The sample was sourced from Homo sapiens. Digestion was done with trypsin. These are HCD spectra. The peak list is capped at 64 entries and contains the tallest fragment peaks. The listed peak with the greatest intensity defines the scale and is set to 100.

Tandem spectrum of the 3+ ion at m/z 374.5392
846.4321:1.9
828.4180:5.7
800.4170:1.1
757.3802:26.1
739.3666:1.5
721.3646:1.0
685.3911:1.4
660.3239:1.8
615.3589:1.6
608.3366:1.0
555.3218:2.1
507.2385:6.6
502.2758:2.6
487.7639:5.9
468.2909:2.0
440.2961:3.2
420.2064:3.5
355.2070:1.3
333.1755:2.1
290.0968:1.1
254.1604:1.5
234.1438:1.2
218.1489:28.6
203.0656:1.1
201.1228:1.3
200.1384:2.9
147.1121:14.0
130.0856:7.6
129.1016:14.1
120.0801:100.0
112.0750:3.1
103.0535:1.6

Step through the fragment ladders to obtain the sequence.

The precursor's neutral mass is 1120.596 Da, given m/z 374.5392 and charge 3+.

y-ion series, C-terminus onward, starting at 19.018 (water plus a proton):
y1 147.1121: +128.0943 = K
y2 218.1489: +71.0368 = A
y3 333.1755: +115.0266 = D
y4 420.2064: +87.0309 = S
y5 507.2385: +87.0321 = S
y7 721.3646: +214.1261 = possibly L/I + T (order not shown)
Final y -> MH+: 400.24 = an unresolved gap

Beginning at a proton (1.007), read the b ions from the N-terminus:
b(n) 502.2758: +501.2685 = an unresolved gap
b(n) 615.3589: +113.0831 = L/I

Between the cleavages of b 502.2758 and y 721.3646, by the precursor mass: 101.03 = T

Putting the steps together: [gap 400.24]TLSSDAK. This is not a full sequence. L stands for leucine or isoleucine, which have the same mass.

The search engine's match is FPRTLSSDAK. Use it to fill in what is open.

400.24 = FPR (calculated 400.222)
The peptide's calculated mass is 1120.588 Da.

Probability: 99%
Fragment matches:
m/z 120.0801: immonium F
m/z 129.1016: y1-H2O
m/z 130.0856: y1-NH3
m/z 147.1121: y1
m/z 200.1384: y2-H2O
m/z 201.1228: y2-NH3
m/z 203.0656: SD internal
m/z 218.1489: y2
m/z 254.1604: PR internal
m/z 290.0968: SSD internal
m/z 333.1755: y3
m/z 355.2070: PRT internal
m/z 420.2064: y4
m/z 468.2909: PRTL internal
m/z 487.7639: y9 2+
m/z 502.2758: b4
m/z 507.2385: y5
m/z 555.3218: PRTLS internal
m/z 615.3589: b5
m/z 721.3646: y7